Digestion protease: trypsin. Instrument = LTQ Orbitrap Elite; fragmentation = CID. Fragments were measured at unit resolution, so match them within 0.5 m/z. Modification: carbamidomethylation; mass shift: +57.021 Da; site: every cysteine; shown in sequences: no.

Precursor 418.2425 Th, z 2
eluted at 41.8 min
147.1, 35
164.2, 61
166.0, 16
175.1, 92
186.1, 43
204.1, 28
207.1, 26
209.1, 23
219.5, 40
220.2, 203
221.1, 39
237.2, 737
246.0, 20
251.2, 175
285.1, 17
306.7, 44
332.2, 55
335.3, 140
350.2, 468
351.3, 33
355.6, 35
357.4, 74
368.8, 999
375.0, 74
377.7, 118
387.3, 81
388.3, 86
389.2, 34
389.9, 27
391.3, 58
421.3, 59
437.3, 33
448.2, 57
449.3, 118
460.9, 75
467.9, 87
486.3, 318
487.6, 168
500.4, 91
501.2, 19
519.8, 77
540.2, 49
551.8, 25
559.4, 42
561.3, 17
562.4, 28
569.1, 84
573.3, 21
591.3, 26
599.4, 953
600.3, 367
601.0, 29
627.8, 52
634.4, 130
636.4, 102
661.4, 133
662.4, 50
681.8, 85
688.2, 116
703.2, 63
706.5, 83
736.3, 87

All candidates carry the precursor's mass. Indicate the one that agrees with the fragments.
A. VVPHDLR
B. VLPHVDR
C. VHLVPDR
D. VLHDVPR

Candidate C: VHLVPDR.

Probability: 0.99
Annotated peaks: 175.1 y1; 209.1 a2; 237.2 b2; 332.2 b3-H2O; 350.2 b3; 351.3 b3+i; 368.8 y6(2+); 387.3 y3; 449.3 b4; 486.3 y4; 599.4 y5; 600.3 y5+i; 661.4 b6; 662.4 b6+i; 736.3 y6